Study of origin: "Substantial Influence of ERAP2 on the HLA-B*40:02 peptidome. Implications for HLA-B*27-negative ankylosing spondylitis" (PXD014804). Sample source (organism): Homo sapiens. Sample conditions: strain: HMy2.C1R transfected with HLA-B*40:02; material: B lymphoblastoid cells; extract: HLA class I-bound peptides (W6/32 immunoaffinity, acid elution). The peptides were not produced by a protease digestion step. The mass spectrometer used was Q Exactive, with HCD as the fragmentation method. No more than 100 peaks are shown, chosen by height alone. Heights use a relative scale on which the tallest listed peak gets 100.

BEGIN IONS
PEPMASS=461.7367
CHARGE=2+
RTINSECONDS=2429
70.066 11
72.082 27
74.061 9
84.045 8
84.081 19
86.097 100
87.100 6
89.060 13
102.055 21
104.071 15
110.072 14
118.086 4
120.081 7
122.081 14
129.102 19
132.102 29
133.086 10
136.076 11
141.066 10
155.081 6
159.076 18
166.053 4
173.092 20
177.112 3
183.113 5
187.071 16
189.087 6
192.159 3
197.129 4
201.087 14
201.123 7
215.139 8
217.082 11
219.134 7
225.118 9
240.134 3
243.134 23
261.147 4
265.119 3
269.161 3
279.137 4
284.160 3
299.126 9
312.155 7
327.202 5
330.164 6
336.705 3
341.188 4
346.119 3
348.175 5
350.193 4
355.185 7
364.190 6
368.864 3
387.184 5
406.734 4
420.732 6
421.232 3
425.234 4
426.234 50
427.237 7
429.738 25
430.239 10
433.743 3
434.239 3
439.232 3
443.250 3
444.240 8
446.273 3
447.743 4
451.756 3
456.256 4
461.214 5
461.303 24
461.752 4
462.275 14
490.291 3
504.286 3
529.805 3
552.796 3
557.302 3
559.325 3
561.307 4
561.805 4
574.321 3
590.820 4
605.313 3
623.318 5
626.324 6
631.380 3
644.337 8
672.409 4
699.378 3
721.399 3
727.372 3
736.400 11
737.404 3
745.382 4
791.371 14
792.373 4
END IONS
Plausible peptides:
1) GELRTSM[Oxidation]L (99%)
Formula: C37H67N11O14S
Mass error: -0.1 ppm
Matched intensity: 36%
Bonds covered: 6 of 7
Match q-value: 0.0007
Protein: Vacuolar protein sorting-associated protein 35 (VPS35, Q96QK1)
Protein's organism: Homo sapiens
Order taken from the database: G1-E2
Peak assignments: [(86.097, "imm(L/I)"), (132.102, "y1"), (429.738, "parent-CH4SO++"), (102.055, "imm(E)"), (159.076, "a2"), (187.071, "b2"), (791.371, "b7"), (736.400, "y6"), (430.239, "parent-CH4SO++ M+1"), (74.061, "imm(T)"), (84.045, "imm(E-H2O)"), (644.337, "b6"), (215.139, "y2-CH4SO"), (626.324, "b6-H2O"), (87.100, "imm(L/I) M+1"), (623.318, "y5"), (387.184, "b7-H2O++"), (456.256, "b4"), (792.373, "b7 M+1"), (279.137, "y2"), (605.313, "y5-H2O"), (737.404, "y6 M+1"), (557.302, "b5"), (439.232, "b4-NH3"), (727.372, "b7-CH4SO")]